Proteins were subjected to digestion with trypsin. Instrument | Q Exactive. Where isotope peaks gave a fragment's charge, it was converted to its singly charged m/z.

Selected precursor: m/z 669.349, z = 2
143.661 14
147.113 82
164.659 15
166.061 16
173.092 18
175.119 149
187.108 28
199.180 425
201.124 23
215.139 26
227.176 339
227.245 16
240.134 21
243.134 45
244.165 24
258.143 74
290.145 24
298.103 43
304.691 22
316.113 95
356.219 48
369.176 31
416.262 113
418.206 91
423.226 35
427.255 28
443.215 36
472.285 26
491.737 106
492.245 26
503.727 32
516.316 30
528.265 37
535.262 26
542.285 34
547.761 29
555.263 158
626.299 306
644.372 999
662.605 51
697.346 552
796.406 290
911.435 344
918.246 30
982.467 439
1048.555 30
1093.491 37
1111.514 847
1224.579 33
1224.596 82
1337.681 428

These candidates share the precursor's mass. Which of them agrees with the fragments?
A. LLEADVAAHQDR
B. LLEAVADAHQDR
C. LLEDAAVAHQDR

Candidate A.

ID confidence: good
Assignments:
* 1111.514 = y10
* 697.346 = y6
* 982.467 = y9
* 1337.681 = prec
* 199.180 = a2
* 911.435 = y8
* 227.176 = b2
* 626.299 = y5
* 796.406 = y7
* 555.263 = y4
* 175.119 = y1
* 491.737 = y9++
* 316.113 = internal EAD
* 418.206 = y3
* 1224.596 = y11
* 356.219 = b3
* 243.134 = internal LE
* 298.103 = internal EAD-H2O
* 1093.491 = y10-H2O
* 542.285 = b5
* 1048.555 = b10
* 427.255 = b4
* 215.139 = internal LE-CO
* 290.145 = y2